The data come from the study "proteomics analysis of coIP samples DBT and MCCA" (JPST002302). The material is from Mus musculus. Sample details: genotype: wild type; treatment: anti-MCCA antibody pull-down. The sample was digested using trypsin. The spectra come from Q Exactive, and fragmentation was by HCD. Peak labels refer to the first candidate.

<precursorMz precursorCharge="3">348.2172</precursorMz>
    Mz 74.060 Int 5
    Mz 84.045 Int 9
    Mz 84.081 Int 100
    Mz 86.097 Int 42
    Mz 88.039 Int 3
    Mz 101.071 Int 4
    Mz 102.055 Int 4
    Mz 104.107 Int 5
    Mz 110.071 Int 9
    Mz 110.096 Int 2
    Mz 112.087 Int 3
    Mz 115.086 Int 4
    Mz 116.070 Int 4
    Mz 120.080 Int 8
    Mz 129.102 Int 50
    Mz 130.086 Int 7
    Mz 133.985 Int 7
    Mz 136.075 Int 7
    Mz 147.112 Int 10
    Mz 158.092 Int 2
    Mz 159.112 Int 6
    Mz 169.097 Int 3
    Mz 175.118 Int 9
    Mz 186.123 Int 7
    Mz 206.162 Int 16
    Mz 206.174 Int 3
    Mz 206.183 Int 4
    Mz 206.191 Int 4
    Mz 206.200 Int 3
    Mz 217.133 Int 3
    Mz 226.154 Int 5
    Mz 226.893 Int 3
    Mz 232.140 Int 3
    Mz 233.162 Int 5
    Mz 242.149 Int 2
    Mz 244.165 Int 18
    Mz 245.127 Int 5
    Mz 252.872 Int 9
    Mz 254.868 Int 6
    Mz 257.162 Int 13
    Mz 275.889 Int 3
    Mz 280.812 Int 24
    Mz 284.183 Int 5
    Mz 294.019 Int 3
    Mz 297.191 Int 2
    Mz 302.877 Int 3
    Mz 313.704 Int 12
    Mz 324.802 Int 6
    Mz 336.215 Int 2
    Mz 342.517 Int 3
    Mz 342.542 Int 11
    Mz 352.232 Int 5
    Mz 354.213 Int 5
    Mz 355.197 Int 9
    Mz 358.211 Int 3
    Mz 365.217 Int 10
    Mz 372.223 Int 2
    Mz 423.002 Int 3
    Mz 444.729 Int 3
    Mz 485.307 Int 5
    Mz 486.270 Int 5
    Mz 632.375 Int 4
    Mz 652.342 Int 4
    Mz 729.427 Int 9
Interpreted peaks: y1++ 74.060, Imm-Q-NH3 84.045, Imm-K-NH3 84.081, Imm-L/I 86.097, Imm-Q 101.071, Imm-F 120.080, y1-H2O 129.102, y1-NH3 130.086, y1 147.112, b2-NH3 169.097, b2 186.123, y2-H2O 226.154, y2 244.165, b3-NH3 297.191, b6++ 336.215, precursor-NH3+++ 342.542, y3-H2O 354.213, y3-NH3 355.197, internal PFI 358.211, y6++ 365.217, y3 372.223, y4 485.307, internal PFIQ 486.270, y5 632.375, y6 729.427
Possible identities:
  KGKPFIQPK - high
PTMs: none
Formula: C50H83N13O11
Theoretical neutral mass: 1041.6335 Da
Precursor error: -3.6 ppm
Share of listed intensity explained: 61%
Backbone bonds with an ion: 7 of 8
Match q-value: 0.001
Source protein: Tropomodulin-4 (Tmod4, Q9JLH8)
Residues: 93-101
Order taken from the database: K1-G2